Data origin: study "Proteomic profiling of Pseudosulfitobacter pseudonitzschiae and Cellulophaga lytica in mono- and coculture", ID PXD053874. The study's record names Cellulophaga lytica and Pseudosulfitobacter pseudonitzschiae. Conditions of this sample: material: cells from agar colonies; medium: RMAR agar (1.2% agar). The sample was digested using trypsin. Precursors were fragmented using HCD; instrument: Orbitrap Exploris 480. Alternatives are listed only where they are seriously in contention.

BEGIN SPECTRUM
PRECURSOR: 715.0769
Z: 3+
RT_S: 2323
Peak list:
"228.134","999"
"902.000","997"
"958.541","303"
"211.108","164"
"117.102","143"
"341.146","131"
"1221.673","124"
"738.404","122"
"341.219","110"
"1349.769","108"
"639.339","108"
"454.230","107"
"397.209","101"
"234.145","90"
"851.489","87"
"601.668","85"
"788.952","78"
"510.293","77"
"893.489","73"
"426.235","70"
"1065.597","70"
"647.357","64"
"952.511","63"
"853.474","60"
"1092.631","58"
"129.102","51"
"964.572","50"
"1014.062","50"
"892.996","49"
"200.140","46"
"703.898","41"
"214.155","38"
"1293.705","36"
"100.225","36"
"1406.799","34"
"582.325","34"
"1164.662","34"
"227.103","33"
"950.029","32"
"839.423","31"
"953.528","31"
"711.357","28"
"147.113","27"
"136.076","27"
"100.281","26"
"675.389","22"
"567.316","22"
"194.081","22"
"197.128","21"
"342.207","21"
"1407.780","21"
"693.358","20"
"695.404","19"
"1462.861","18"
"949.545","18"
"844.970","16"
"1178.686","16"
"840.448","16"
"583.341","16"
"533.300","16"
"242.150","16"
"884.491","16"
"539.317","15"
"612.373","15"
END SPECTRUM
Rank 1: VQIPENIKEQLIVELYSK (confident)
PTMs: none
Formula: C98H163N23O30
Explained intensity: 83%
Bond coverage: 16 of 17
Species: Cellulophaga lytica
Order taken from the database: V1-Q2
Peaks accounted for: y1-H2O at 129.102 | Y immonium at 136.076 | y1 at 147.113 | a2 at 200.140 | b2-NH3 at 211.108 | int. QI-CO at 214.155 | int. PE at 227.103 | b2 at 228.134 | y2 at 234.145 | int. QI at 242.150 | int. PEN at 341.146 | b3 at 341.219 | y3 at 397.209 | int. IPEN at 454.230 | y4 at 510.293 | a5 at 539.317 | b5 at 567.316 | int. PENIK at 582.325 | y15^3 at 601.668 | y5 at 639.339 | y11^2 at 675.389 | y6 at 738.404 | y13^2 at 788.952 | y7 at 851.489 | y14^2 at 853.474 | y15-H2O^2 at 892.996 | y15-NH3^2 at 893.489 | y15^2 at 902.000 | y16-H2O^2 at 949.545 | y16-NH3^2 at 950.029 | y16^2 at 958.541 | y8 at 964.572 | y17-NH3^2 at 1014.062 | y9 at 1092.631 | y10 at 1221.673 | y11 at 1349.769 | y12 at 1462.861